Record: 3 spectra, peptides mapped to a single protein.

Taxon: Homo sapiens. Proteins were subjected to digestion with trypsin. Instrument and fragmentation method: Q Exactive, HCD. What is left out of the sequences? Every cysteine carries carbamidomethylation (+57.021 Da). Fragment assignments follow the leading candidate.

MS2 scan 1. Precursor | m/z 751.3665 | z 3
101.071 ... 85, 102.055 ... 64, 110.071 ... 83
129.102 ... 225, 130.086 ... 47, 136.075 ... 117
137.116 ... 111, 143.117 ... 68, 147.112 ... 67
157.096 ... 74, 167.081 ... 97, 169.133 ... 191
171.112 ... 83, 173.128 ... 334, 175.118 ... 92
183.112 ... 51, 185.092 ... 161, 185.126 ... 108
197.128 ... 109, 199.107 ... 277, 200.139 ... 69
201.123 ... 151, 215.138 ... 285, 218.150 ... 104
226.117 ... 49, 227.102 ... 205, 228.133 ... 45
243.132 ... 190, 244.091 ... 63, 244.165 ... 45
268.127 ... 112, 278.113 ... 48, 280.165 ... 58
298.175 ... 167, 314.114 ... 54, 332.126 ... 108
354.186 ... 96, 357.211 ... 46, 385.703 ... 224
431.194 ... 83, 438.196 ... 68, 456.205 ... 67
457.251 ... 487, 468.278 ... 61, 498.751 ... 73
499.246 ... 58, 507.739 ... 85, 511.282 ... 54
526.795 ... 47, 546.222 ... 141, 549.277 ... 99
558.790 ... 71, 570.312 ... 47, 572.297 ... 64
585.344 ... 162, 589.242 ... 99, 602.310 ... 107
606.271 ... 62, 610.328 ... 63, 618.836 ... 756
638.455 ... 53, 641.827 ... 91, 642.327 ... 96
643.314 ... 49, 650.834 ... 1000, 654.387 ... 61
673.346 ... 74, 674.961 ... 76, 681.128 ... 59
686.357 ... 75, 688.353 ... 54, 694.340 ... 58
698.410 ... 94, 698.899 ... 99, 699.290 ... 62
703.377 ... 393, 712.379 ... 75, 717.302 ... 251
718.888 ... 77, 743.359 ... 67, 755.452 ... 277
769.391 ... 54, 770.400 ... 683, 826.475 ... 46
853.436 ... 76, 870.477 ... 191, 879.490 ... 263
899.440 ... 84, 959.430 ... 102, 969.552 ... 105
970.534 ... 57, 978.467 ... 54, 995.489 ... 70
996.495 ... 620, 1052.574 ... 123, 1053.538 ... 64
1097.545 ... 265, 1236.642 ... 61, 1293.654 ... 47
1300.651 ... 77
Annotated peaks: [(185.126, "y1"), (357.211, "y3"), (572.297, "y5"), (673.346, "y6"), (770.400, "y7"), (385.703, "y7++"), (899.440, "y8"), (996.495, "y9"), (498.751, "y9++"), (1097.545, "y10"), (549.277, "y10++"), (1293.654, "y12"), (243.132, "b2"), (959.430, "b9"), (215.138, "a2"), (280.165, "internal-PVT-H2O"), (298.175, "internal-PVT"), (589.242, "internal-PSTSTD"), (101.071, "imm. Q"), (102.055, "imm. E")]
Leading candidate: LEPSTSTDQPVTPEPTSQATR(+10)
Posterior probability: 0.99

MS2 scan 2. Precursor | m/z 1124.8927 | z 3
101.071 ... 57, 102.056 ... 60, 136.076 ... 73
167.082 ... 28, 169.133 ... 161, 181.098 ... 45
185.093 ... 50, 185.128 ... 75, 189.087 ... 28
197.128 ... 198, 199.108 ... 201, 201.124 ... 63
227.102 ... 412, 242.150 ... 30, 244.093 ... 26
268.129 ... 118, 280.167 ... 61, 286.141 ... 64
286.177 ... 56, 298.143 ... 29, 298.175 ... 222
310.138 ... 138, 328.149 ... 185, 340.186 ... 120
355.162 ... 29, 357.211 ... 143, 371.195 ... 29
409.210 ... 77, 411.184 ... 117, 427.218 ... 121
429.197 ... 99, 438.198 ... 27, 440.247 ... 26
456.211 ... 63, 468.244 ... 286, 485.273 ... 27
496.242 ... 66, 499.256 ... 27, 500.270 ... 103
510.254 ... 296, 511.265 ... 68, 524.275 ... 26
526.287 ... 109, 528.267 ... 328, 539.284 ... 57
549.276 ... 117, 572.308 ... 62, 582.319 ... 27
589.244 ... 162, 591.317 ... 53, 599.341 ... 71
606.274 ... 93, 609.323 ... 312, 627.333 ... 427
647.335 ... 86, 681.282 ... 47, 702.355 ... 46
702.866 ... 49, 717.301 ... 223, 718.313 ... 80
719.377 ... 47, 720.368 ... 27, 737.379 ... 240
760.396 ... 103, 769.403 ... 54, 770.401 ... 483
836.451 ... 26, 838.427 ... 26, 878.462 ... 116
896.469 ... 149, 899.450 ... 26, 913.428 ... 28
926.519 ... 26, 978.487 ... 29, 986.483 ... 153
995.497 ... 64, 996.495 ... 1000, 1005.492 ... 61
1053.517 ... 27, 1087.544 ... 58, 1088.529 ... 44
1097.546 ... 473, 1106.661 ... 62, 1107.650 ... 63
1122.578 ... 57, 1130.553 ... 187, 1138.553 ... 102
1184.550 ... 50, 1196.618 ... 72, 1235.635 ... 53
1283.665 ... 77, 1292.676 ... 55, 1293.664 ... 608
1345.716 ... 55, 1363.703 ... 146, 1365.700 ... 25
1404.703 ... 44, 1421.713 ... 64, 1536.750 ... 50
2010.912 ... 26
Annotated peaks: [(185.128, "y1"), (286.177, "y2"), (357.211, "y3"), (485.273, "y4"), (572.308, "y5"), (770.401, "y7"), (899.450, "y8"), (996.495, "y9"), (1097.546, "y10"), (549.276, "y10++"), (1196.618, "y11"), (1293.664, "y12"), (647.335, "y12++"), (1421.713, "y13"), (1536.750, "y14"), (1005.492, "y19++"), (199.108, "b2"), (328.149, "b3"), (429.197, "b4"), (528.267, "b5"), (627.333, "b6"), (896.469, "b9"), (1122.578, "b11"), (1235.635, "b12"), (1363.703, "b13"), (340.186, "y3-NH3"), (468.244, "y4-NH3"), (978.487, "y9-H2O"), (1404.703, "y13-NH3"), (702.355, "y13-H2O++"), (181.098, "b2-H2O"), (310.138, "b3-H2O"), (411.184, "b4-H2O"), (510.254, "b5-H2O"), (609.323, "b6-H2O"), (878.462, "b9-H2O"), (1345.716, "b13-H2O"), (500.270, "a5"), (599.341, "a6"), (167.082, "internal-PS-H2O"), (169.133, "internal-VP-CO"), (185.093, "internal-PS"), (189.087, "internal-ST"), (197.128, "internal-VP"), (201.124, "internal-TV"), (227.102, "internal-PE"), (242.150, "internal-LQ"), (244.093, "internal-DQ"), (268.129, "internal-PST-H2O"), (280.167, "internal-VPT-H2O"), (286.141, "internal-PST"), (298.175, "internal-VPT"), (371.195, "internal-ELQ"), (427.218, "internal-PETV"), (496.242, "internal-PTAPE"), (526.287, "internal-PETVV"), (589.244, "internal-PSTSTD"), (101.071, "imm. Q"), (102.056, "imm. E")]
Leading candidate: TPETVVPTAPELQPSTSTDQPVTPEPTSQATR(+10)
Posterior probability: 0.99

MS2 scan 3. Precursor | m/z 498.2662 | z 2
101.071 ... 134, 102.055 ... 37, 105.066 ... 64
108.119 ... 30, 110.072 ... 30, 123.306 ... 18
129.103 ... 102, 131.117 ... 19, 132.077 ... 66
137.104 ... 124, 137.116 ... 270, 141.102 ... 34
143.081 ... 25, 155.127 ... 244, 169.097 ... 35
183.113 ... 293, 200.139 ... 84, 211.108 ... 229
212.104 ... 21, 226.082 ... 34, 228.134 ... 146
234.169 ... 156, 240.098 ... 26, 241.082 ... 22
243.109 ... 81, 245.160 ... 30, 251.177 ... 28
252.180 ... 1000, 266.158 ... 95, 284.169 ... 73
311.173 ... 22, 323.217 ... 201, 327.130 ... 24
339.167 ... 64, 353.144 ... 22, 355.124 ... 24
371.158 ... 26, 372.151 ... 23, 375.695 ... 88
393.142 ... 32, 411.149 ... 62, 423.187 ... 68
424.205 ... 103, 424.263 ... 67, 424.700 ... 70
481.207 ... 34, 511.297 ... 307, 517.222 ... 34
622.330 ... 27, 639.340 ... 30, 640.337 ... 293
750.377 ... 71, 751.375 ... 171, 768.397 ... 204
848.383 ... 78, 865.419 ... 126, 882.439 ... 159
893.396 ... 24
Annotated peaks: [(155.127, "y1"), (252.180, "y2"), (323.217, "y3"), (424.263, "y4"), (511.297, "y5"), (640.337, "y6"), (768.397, "y7"), (882.439, "y8"), (228.134, "b2"), (137.116, "y1-H2O"), (234.169, "y2-H2O"), (622.330, "y6-H2O"), (751.375, "y7-NH3"), (375.695, "y7-H2O++"), (865.419, "y8-NH3"), (211.108, "b2-NH3"), (339.167, "b3-NH3"), (200.139, "a2"), (141.102, "internal-AP-CO"), (169.097, "internal-AP"), (243.109, "internal-NQ"), (372.151, "internal-NQE"), (101.071, "imm. Q"), (102.055, "imm. E")]
Leading candidate: LNQESTAPK(+8)
Posterior probability: 0.99

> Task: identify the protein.
Mediator of DNA damage checkpoint protein 1 (MDC1, Q14676).